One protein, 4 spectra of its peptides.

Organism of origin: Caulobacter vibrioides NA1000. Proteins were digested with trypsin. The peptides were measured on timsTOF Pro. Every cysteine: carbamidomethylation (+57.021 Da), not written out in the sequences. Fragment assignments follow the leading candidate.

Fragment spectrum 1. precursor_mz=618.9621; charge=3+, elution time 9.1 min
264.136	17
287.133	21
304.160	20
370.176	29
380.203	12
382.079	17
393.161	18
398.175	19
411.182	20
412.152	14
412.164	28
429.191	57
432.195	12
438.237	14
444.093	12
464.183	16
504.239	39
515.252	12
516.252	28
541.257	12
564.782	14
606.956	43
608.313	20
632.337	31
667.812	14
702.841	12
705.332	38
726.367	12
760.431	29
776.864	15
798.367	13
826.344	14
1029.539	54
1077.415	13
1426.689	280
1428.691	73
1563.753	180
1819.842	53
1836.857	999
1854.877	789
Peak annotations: 1854.88 p; 1426.69 y13; 1563.75 y14; 429.19 b3; 1029.54 y9; 504.24 y4; 705.33 y13-NH3 2+; 632.34 y5; 760.43 y6; 412.16 b3-NH3; 287.13 y2-NH3; 411.18 b3-H2O; 304.16 y2; 264.14 a2; 438.24 y7 2+; 826.34 b7; 667.81 b12-NH3 2+; 702.84 b13-H2O 2+
Best candidate: QYHPDANPGDKKAEER
Match confidence: 99%

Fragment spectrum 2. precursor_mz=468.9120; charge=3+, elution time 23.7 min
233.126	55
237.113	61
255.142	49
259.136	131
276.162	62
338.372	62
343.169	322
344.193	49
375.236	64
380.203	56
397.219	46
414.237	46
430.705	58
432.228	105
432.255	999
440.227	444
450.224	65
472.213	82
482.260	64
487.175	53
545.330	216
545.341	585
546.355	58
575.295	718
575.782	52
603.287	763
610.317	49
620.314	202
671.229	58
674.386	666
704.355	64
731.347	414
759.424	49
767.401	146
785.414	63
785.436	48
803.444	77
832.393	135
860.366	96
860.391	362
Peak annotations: 432.26 y4; 603.29 b5; 575.30 a5; 674.39 y6; 545.34 y5; 440.23 b4; 731.35 b6; 860.39 b7; 343.17 b3; 832.39 a7; 259.14 y2-NH3; 375.24 y3; 785.41 y7-NH3; 276.16 y2; 430.71 b7 2+
Best candidate: ARDPYQELGVTR
Match confidence: 99%

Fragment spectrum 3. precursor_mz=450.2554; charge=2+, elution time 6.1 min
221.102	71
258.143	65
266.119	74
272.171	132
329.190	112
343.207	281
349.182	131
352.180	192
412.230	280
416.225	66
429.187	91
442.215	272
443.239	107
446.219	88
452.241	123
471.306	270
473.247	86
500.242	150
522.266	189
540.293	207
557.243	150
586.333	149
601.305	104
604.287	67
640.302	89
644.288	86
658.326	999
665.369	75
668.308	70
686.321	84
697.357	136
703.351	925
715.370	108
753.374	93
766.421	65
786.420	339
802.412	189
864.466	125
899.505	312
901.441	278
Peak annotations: 658.33 y7; 786.42 y8; 899.51 p; 329.19 y3; 601.31 y6; 473.25 y5; 416.23 y4
Best candidate: LKGQGSPGR
Match confidence: 99%

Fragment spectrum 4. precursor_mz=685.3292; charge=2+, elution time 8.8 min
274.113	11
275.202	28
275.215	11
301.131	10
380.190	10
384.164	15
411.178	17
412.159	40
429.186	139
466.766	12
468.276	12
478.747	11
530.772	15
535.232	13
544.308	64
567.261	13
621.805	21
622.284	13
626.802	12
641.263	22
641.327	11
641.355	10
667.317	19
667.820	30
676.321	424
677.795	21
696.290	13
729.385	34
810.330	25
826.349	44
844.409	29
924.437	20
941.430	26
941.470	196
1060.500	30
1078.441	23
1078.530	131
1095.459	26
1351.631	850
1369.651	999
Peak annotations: 1369.65 p; 676.32 p-H2O 2+; 941.47 y9; 429.19 b3; 1078.53 y10; 544.31 y5; 826.35 b7; 412.16 b3-NH3; 729.39 y7; 1060.50 y10-H2O; 844.41 y8; 1095.46 b10; 1078.44 b10-NH3; 641.26 b5; 924.44 y9-NH3; 411.18 b3-H2O; 530.77 y10-H2O 2+; 641.33 y6-NH3
Best candidate: QYHPDANPGDKK
Match confidence: 99%

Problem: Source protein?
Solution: DnaJ-class molecular chaperone (CCNA_02860, A0A0H3CBN0).

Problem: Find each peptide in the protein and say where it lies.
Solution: ARDPYQELGVTR (2-13), QYHPDANPGDKK (30-41), QYHPDANPGDKKAEER (30-45), LKGQGSPGR (190-198).

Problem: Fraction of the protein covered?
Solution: They account for 37 of the protein's 314 residues (12%).